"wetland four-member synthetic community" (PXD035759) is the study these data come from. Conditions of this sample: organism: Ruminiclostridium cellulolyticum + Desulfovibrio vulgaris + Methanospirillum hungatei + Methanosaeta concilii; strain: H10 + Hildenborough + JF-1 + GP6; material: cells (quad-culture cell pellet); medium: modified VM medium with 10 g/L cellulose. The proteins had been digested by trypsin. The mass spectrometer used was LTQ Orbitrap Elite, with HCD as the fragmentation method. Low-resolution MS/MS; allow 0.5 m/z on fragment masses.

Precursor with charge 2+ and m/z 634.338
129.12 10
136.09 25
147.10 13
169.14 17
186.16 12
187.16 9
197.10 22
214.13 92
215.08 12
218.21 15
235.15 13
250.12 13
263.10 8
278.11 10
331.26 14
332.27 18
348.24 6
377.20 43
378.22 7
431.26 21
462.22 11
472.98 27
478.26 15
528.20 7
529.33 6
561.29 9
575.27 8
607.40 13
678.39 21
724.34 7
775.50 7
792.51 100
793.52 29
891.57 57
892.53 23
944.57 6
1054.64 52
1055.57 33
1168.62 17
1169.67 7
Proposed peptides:
* VNYVNAEFIAK [very strong, 99%]
PTMs: none
Chemical formula: C59H90N14O17
Intensity explained: 75%
Source protein: D-3-phosphoglycerate dehydrogenase (Ccel_1189, B8I0H1)
Stretches of unproven order: none
Assignments: y1 = 147.10, y2 = 218.21, y3 = 331.26, y4 = 478.26, y5 = 607.40, y6 = 678.39, y7 = 792.51, y8 = 891.57, y9 = 1054.64, y10 = 1168.62, b2 = 214.13, b3 = 377.20, y1-H2O = 129.12, y7-NH3 = 775.50, b2-NH3 = 197.10, a2 = 186.16, immonium Y = 136.09, b3 M+1 = 378.22, y7 M+1 = 793.52, y8 M+1 = 892.53, y9 M+1 = 1055.57, y10 M+1 = 1169.67